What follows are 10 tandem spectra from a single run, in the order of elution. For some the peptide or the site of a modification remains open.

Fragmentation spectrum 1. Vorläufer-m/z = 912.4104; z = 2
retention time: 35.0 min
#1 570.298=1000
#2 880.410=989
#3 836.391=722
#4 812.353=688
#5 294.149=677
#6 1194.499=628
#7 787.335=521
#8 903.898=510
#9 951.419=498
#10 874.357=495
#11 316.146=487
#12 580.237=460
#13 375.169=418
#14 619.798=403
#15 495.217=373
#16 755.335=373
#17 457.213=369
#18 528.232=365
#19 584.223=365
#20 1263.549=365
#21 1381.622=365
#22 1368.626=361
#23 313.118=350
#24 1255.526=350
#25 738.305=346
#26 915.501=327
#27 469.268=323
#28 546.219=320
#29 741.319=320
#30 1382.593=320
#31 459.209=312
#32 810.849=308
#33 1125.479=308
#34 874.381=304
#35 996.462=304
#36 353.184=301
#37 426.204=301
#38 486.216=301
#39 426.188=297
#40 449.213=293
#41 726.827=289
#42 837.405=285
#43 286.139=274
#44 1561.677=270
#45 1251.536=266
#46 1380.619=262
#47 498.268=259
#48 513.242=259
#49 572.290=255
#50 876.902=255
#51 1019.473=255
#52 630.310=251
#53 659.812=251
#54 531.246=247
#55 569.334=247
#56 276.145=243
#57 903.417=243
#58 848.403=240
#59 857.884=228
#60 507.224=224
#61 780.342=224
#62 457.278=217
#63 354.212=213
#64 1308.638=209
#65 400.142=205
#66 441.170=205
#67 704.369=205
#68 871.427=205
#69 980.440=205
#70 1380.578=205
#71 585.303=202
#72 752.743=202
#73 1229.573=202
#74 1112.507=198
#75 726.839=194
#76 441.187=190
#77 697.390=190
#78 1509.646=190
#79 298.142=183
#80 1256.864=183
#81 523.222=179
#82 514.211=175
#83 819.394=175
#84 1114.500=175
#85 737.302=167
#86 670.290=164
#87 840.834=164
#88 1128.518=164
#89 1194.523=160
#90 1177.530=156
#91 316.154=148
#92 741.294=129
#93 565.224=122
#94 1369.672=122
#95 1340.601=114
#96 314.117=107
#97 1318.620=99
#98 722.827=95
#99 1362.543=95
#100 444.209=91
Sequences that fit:
1. SLDGASVNEN[Deamidated]HEIYM[Oxidation]K: 95%
2. SLDGASVN[Deamidated]ENHEIYM[Oxidation]K: 5%
Matched intensity: 31% | Measured neutral mass: 1822.806 Da | Order taken from the database: S1-L2, G4-A5, N8-E9, M15-K16
Explained peaks under the best match: [(570.298, "y4"), (880.410, "precursor-CH4SO++"), (836.391, "y6"), (812.353, "y14++"), (294.149, "y2"), (1194.499, "y9"), (903.898, "precursor-NH3++"), (951.419, "y7"), (495.217, "internal-N[Deamidated]HEI"), (457.213, "y3"), (1381.622, "y11 isotope"), (1125.479, "b11"), (426.204, "b5-H2O"), (286.139, "internal-LDG"), (1380.619, "y11"), (630.310, "b7"), (531.246, "b6"), (903.417, "precursor-H2O++"), (298.142, "b3-H2O"), (316.154, "b3"), (444.209, "b5")]

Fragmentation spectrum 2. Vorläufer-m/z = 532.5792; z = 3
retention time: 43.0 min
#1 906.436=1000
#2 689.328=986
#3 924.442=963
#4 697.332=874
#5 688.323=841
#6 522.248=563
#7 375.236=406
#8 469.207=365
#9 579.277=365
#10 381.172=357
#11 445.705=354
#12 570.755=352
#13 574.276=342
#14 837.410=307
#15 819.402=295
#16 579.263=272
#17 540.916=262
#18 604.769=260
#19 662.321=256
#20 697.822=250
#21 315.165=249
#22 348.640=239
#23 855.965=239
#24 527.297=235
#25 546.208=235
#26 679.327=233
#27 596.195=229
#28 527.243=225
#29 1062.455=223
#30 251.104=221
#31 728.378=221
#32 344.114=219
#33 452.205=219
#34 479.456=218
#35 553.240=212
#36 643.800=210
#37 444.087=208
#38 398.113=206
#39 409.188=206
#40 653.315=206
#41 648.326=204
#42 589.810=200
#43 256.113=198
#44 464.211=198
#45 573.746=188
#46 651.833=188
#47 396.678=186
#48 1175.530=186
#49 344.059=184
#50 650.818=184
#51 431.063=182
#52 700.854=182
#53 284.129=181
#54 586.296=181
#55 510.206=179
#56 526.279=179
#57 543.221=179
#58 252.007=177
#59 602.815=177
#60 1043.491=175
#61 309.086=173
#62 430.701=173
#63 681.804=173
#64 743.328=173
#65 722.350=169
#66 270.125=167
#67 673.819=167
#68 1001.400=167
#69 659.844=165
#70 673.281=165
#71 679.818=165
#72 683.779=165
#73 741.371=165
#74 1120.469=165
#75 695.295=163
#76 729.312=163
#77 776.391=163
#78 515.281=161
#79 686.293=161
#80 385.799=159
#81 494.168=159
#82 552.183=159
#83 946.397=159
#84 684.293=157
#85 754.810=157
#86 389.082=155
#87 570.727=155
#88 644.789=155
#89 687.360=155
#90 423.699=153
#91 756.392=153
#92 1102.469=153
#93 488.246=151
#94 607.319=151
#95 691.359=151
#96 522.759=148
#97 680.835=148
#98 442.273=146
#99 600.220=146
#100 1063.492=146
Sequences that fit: no confident match
Measured neutral mass: 1594.716 Da

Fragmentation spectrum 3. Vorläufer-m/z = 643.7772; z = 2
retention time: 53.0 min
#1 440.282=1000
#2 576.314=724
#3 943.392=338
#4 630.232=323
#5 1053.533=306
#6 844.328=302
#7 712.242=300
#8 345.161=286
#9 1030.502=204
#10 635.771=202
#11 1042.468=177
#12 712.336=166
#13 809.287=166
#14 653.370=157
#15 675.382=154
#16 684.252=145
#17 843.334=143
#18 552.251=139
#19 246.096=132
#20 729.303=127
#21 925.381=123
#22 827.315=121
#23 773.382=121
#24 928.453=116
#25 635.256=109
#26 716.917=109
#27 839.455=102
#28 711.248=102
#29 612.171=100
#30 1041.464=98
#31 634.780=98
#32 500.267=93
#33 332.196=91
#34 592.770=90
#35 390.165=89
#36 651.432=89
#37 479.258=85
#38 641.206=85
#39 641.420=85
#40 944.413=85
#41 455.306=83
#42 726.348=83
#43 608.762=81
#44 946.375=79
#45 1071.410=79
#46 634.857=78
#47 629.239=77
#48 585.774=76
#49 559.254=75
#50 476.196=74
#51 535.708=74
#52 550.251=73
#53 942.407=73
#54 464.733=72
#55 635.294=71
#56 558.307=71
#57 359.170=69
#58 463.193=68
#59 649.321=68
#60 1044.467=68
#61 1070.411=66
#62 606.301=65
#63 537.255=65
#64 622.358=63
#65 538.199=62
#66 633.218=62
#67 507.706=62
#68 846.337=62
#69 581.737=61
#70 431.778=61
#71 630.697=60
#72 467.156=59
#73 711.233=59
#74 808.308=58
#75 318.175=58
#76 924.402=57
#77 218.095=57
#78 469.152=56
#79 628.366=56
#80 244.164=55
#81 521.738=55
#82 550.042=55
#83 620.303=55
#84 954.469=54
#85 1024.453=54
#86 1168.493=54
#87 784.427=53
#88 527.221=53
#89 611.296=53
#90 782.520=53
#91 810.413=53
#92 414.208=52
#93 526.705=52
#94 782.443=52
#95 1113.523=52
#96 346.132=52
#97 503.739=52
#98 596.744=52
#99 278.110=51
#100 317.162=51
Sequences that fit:
1. C[Propionamide]AVVDVPFGGAK + an iron(III) ion in place of three protons (+52.911 Da) (site open): 90%
Measured neutral mass: 1285.540 Da
Explained peaks: [(576.314, "y6"), (345.161, "b3"), (675.382, "y7"), (843.334, "y8"), (246.096, "b2"), (925.381, "y9-NH3"), (635.256, "precursor-NH3++"), (612.171, "b5"), (1041.464, "y10"), (634.780, "precursor-H2O++"), (332.196, "y4"), (479.258, "y5"), (942.407, "y9"), (463.193, "y9-NH3++"), (711.233, "b6"), (808.308, "b7"), (924.402, "y9-H2O"), (218.095, "a2"), (1024.453, "y10-NH3"), (317.162, "a3")]

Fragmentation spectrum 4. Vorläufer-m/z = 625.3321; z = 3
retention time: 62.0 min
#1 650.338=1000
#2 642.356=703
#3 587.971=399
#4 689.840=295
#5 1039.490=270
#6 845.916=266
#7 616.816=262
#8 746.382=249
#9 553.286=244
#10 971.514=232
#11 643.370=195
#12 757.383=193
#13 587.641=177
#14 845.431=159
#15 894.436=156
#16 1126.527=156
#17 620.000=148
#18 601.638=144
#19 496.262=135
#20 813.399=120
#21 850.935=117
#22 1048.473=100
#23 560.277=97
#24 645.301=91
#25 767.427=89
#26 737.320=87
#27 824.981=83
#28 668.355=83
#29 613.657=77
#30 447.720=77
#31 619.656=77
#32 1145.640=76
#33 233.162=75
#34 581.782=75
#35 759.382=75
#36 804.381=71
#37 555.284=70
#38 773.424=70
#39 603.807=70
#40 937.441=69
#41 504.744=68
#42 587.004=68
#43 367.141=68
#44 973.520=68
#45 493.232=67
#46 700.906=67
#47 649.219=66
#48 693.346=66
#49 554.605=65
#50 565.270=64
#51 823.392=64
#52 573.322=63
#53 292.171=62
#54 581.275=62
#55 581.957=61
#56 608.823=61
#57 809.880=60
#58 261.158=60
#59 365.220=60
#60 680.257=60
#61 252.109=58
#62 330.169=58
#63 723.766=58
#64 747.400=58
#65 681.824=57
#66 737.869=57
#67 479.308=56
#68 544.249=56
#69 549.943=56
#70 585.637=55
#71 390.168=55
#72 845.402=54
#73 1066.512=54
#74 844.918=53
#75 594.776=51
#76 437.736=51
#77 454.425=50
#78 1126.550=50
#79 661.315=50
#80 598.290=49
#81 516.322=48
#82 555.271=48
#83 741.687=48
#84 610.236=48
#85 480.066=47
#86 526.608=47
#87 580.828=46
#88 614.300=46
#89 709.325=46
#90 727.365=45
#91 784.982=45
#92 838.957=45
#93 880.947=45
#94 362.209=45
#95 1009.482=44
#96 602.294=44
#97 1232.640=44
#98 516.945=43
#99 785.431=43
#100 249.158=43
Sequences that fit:
1. LVT[Dehydrated]SIGDVVNHDPVVGDR: 50%
2. LVTS[Dehydrated]IGDVVNHDPVVGDR: 35%
Measured neutral mass: 1872.974 Da
Explained peaks under the best match: [(650.338, "b7-H2O"), (642.356, "y6"), (689.840, "y13++"), (616.816, "b12++"), (746.382, "y14++"), (757.383, "y7"), (894.436, "y8"), (767.427, "b8"), (668.355, "b7"), (447.720, "y8++"), (619.656, "precursor-NH3+++"), (603.807, "y11++"), (504.744, "y9++"), (365.220, "b4-H2O"), (737.869, "y14-NH3++"), (880.947, "y17++"), (1232.640, "b12")]

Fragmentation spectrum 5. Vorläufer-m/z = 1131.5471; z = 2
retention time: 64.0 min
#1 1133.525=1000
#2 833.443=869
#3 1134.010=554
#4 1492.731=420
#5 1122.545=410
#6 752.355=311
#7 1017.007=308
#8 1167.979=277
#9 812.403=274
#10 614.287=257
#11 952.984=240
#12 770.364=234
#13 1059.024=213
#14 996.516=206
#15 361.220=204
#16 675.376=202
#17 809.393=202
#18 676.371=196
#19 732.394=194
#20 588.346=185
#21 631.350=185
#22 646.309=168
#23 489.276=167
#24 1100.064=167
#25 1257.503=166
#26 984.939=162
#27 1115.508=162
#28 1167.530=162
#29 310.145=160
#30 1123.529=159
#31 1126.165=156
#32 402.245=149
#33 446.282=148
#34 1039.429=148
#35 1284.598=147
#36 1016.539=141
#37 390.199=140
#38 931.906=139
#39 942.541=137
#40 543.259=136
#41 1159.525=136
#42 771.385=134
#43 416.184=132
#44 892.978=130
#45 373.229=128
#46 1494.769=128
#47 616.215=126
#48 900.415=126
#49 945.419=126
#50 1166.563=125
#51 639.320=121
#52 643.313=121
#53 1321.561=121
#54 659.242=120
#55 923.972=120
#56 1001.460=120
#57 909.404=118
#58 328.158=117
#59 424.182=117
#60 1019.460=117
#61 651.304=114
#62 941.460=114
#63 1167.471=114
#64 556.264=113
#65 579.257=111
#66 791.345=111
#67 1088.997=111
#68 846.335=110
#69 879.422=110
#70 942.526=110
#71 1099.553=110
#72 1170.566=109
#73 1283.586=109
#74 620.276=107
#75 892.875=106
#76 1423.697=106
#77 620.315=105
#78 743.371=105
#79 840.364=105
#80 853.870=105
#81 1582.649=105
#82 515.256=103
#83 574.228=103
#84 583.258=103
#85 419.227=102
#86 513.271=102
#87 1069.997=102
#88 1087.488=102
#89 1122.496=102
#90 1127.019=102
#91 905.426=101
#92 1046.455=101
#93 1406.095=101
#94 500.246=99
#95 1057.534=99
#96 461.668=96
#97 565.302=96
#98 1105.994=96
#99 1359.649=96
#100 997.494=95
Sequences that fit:
1. FIEAGQYN[Deamidated]DNLYGTSVQSVR: 60%
2. FIEAGQYNDNLYGTSVQSVR with an M+1 precursor: 15%
3. FIEAGQYNDN[Deamidated]LYGTSVQSVR: 15%
Measured neutral mass: 2261.080 Da
Explained peaks under the best match: [(833.443, "y8"), (1122.545, "precursor-H2O++"), (996.516, "y9"), (361.220, "y3"), (675.376, "y6"), (809.393, "b7"), (588.346, "y5"), (646.309, "b6"), (489.276, "y4"), (1039.429, "b9"), (390.199, "b3"), (1001.460, "y18++"), (500.246, "b5-H2O")]

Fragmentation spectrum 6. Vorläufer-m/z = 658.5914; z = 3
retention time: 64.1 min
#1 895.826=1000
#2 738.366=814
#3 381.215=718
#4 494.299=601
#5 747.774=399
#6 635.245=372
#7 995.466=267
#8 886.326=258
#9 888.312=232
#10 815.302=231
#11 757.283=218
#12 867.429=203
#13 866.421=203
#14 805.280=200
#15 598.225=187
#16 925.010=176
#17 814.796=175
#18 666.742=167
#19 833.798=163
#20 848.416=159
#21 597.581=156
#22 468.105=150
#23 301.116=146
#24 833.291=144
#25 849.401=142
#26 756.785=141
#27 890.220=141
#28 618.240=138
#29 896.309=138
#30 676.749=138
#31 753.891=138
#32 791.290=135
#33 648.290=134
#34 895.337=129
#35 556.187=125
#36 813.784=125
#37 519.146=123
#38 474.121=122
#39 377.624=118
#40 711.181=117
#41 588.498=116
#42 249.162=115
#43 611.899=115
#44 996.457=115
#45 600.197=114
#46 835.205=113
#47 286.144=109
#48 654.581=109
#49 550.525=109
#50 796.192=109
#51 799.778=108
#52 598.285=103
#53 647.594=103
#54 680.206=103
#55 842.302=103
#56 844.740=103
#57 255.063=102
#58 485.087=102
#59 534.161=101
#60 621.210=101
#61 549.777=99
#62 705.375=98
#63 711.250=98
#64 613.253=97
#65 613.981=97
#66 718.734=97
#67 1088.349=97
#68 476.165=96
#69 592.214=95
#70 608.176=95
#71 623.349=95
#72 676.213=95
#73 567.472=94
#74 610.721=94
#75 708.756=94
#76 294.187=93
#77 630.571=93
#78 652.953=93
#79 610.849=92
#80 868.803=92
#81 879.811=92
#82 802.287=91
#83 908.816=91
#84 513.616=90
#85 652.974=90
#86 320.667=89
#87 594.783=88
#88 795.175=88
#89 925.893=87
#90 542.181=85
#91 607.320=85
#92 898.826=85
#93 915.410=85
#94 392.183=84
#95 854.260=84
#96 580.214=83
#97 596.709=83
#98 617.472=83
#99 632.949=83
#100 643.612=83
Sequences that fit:
1. ALYDYDGQEQDELSFK with an iron(III) ion in place of three protons (+52.911 Da) (unlocalised): 90%
Measured neutral mass: 1972.752 Da
Explained peaks: [(738.366, "y6"), (381.215, "y3"), (494.299, "y4"), (995.466, "y8"), (886.326, "y14-H2O++"), (867.429, "y7 isotope"), (866.421, "y7"), (805.280, "y13-NH3++"), (848.416, "y7-H2O"), (301.116, "internal-DGQ"), (849.401, "y7-NH3"), (648.290, "y11++"), (895.337, "y14++"), (813.784, "y13++"), (623.349, "y5")]

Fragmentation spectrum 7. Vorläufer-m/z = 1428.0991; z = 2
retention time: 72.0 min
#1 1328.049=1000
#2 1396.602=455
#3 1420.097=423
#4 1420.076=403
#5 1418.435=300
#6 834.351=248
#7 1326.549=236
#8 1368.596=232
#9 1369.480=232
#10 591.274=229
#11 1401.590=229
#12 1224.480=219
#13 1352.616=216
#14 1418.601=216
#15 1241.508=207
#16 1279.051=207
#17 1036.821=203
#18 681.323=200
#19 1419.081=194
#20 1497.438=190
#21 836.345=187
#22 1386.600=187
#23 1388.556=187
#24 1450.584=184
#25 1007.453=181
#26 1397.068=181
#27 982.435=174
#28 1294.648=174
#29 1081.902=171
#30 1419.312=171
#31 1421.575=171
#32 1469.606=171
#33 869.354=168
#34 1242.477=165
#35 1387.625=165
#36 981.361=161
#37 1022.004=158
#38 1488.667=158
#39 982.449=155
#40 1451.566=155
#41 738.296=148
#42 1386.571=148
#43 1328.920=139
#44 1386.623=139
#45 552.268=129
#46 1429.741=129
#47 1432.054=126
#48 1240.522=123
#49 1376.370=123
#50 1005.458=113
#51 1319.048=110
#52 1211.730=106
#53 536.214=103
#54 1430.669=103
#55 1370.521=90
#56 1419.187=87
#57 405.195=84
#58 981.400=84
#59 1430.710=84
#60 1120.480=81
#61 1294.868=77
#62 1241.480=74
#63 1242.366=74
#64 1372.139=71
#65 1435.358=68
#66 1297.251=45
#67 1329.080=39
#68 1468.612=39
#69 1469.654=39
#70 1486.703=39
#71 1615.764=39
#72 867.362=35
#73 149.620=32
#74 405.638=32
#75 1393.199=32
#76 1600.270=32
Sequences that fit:
1. TTPQYM[Oxidation]ENMEQVFEQC[Propionamide]QQFEEK with an M+1 precursor: 45%
2. TTPQYM[Oxidation]ENMEQ[Deamidated]VFEQC[Propionamide]QQFEEK: 20%
3. something else: 35%
Measured neutral mass: 2854.184 Da (M+1 peak)
Explained peaks under the best match: [(1326.549, "y20++"), (1368.596, "y10-H2O"), (591.274, "b5"), (1418.601, "precursor-H2O++"), (1419.081, "precursor-NH3++"), (1386.600, "y10"), (1450.584, "b12-H2O"), (982.435, "y7"), (1469.606, "b12 isotope"), (1242.477, "b10 isotope"), (1451.566, "b12-NH3"), (552.268, "y4"), (405.195, "y3"), (981.400, "b8"), (1241.480, "b10"), (1468.612, "b12"), (867.362, "b7")]

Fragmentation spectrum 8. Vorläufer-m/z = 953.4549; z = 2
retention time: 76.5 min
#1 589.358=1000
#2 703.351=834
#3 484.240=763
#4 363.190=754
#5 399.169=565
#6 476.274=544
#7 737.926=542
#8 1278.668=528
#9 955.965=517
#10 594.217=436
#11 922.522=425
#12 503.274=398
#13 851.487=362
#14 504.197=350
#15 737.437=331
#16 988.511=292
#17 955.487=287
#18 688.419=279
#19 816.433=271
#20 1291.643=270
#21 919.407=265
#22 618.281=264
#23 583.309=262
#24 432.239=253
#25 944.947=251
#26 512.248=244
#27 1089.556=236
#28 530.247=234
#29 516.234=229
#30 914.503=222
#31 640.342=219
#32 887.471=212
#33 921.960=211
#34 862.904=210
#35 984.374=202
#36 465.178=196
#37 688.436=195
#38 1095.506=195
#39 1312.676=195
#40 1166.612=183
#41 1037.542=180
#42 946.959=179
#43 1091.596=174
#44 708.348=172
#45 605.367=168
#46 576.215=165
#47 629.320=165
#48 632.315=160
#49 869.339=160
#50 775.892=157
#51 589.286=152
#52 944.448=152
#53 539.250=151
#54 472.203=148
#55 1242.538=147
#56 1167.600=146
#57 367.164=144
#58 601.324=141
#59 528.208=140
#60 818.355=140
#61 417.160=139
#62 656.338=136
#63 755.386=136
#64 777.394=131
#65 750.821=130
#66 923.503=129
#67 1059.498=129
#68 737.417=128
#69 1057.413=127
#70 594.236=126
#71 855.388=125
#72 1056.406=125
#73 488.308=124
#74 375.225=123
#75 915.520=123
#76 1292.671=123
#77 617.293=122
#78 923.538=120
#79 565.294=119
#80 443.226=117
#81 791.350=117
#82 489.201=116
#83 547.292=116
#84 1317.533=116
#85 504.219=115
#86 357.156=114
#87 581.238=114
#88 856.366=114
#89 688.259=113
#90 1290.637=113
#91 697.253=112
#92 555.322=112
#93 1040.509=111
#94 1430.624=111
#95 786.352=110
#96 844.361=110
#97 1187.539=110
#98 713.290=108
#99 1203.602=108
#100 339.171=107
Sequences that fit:
1. GQKC[Trioxidation]EFQDAYVLLSEK: 75%
2. something else: 25%
Measured neutral mass: 1904.895 Da
Explained peaks: [(589.358, "y5"), (363.190, "y3"), (476.274, "y4"), (594.217, "b5"), (922.522, "y8"), (851.487, "y7"), (688.419, "y6"), (583.309, "y10++"), (944.947, "precursor-NH3++"), (984.374, "b8"), (465.178, "b4"), (1312.676, "y11"), (1037.542, "y9"), (576.215, "b5-H2O"), (869.339, "b7"), (944.448, "precursor-H2O++"), (528.208, "b9++"), (1317.533, "b11"), (1430.624, "b12")]

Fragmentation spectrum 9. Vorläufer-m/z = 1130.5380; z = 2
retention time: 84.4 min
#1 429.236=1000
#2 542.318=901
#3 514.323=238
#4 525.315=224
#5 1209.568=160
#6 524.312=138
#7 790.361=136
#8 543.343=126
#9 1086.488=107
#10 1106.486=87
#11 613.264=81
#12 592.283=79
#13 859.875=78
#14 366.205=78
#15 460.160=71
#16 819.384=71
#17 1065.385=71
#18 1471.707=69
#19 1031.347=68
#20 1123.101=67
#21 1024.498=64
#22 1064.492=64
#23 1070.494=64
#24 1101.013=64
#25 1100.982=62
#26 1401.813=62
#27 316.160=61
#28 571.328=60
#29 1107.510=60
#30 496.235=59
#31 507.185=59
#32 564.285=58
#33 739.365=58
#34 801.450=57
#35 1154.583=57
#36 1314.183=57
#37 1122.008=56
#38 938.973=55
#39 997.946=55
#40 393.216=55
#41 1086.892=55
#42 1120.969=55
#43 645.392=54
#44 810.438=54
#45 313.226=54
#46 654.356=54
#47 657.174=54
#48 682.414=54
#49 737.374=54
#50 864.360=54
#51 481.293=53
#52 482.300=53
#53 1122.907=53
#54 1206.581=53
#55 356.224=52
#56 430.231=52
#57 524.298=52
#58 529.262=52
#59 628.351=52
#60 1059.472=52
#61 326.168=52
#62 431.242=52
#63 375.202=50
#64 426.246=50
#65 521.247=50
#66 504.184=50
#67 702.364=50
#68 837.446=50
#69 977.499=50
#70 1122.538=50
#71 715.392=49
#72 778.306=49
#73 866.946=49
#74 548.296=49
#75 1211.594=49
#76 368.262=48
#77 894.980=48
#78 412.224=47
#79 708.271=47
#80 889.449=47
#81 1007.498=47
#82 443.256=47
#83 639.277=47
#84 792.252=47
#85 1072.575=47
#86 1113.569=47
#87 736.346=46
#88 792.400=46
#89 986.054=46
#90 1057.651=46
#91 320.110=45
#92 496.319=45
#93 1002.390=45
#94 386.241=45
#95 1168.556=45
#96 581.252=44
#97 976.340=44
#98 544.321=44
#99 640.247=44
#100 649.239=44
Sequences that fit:
1. LSVEIPC[Trioxidation]PPAVSEADLATDER: 35%
2. something else: 65%
Measured neutral mass: 2259.061 Da
Explained peaks: [(429.236, "b4"), (542.318, "b5"), (514.323, "a5"), (524.312, "b5-H2O"), (790.361, "b7"), (1106.486, "y10"), (613.264, "internal-PC[Trioxidation]PPAV"), (859.875, "y16++"), (819.384, "y7"), (1154.583, "b11"), (1122.008, "precursor-NH3++")]

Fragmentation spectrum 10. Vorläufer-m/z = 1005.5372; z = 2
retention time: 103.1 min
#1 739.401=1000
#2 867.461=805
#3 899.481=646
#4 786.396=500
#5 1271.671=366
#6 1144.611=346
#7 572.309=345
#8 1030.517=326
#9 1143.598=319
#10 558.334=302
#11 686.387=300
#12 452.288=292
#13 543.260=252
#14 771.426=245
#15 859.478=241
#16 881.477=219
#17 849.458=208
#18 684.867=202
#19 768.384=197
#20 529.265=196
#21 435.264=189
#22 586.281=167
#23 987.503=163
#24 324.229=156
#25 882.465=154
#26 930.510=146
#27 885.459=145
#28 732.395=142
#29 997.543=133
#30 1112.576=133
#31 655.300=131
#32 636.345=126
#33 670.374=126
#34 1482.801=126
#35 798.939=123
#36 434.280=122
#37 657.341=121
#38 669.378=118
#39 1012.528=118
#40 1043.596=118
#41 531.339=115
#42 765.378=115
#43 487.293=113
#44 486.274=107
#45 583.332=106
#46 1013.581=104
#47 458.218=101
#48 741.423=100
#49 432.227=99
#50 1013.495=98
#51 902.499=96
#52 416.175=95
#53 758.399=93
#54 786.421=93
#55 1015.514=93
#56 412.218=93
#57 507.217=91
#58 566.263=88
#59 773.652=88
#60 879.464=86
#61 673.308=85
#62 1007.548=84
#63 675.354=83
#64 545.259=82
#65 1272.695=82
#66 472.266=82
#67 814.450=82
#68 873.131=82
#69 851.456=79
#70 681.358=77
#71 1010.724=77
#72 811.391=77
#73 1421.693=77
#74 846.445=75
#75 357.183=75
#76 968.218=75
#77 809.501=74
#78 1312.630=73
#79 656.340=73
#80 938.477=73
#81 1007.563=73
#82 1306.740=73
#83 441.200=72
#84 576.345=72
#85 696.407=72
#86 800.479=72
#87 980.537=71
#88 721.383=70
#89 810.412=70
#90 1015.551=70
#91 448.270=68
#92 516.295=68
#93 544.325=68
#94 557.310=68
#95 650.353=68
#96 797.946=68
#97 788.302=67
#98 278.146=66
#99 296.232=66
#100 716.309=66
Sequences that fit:
1. QDLTQSLIMIQPILYAY: 99%
Matched intensity: 46% | Measured neutral mass: 2009.060 Da | Order taken from the database: Q1-L3, P12-I13, Y15-Y17
Explained peaks: [(739.401, "y6"), (867.461, "y7"), (899.481, "b8"), (786.396, "b7"), (1271.671, "b11"), (1144.611, "b10 isotope"), (1030.517, "b9"), (1143.598, "b10"), (452.288, "internal-IQPI"), (881.477, "b8-H2O"), (768.384, "b7-H2O"), (529.265, "y4"), (586.281, "b5"), (324.229, "internal-PIL"), (882.465, "b8-NH3"), (655.300, "b6-H2O"), (1012.528, "b9-H2O"), (487.293, "internal-PILY"), (486.274, "internal-IMIQ"), (458.218, "b4"), (1013.495, "b9-NH3"), (416.175, "y3"), (758.399, "a7"), (673.308, "b6"), (357.183, "b3"), (441.200, "b4-NH3"), (980.537, "y8")]

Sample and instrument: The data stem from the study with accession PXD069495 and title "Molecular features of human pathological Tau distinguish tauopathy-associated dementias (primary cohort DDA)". The sample is from Homo sapiens. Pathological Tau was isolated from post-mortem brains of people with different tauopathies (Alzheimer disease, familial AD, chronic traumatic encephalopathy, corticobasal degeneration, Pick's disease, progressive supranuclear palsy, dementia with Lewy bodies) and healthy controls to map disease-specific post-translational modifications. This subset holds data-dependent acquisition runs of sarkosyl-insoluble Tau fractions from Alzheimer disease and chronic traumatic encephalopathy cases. The sample: material: cerebral cortex; clinical group: chronic traumatic encephalopathy; extract: sarkosyl-insoluble fraction. Proteins were proteolysed with trypsin. Source instrument: timsTOF Pro.